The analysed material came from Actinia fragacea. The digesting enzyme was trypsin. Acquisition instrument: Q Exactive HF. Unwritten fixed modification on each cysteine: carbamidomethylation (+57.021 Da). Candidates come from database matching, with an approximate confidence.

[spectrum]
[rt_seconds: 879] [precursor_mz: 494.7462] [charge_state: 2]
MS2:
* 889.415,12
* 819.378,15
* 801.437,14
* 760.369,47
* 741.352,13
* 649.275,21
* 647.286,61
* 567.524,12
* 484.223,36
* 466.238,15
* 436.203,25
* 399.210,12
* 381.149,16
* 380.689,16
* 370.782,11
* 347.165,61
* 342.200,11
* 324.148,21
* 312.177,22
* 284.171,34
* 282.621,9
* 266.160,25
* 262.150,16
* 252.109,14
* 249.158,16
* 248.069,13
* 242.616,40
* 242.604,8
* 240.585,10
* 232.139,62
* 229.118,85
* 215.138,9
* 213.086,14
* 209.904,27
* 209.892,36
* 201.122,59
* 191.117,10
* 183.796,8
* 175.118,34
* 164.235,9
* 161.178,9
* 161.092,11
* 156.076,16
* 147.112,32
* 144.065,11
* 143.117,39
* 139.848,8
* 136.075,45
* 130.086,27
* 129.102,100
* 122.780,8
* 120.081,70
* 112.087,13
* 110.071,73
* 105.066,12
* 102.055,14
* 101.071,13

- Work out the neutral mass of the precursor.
  Using (m/z − 1.00728) × 2, the mass is 987.478 Da.

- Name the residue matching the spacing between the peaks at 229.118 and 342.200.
  Delta = 113.082; match: leucine or isoleucine (L/I) (residue mass 113.084).

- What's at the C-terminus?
  Arginine, written R.

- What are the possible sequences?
  * VEIYHDGR	high, 99%

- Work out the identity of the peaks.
  b2	229.118
imm. H	110.071
y2	232.139
y3	347.165
y5	647.286
a2	201.122
y6	760.369
imm. Y	136.075
y4^2+	242.616
y4	484.223
y1	175.118
y7-18^2+	436.203
y5^2+	324.148
y6^2+	380.689
imm. E	102.055
imm. R-17	112.087
y7	889.415
b3	342.200

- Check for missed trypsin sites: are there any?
  Missed cleavages: none.

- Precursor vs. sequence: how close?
  Calculated m/z: 494.7460; error: +0.5 ppm.

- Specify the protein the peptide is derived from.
  Deleted in malignant brain tumors 1 protein-like (LOC116288476, A0A6P8H6L4, Actinia tenebrosa), residues 34 to 41.

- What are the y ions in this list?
  y1, y2, y3, y4, y5, y6 and y7.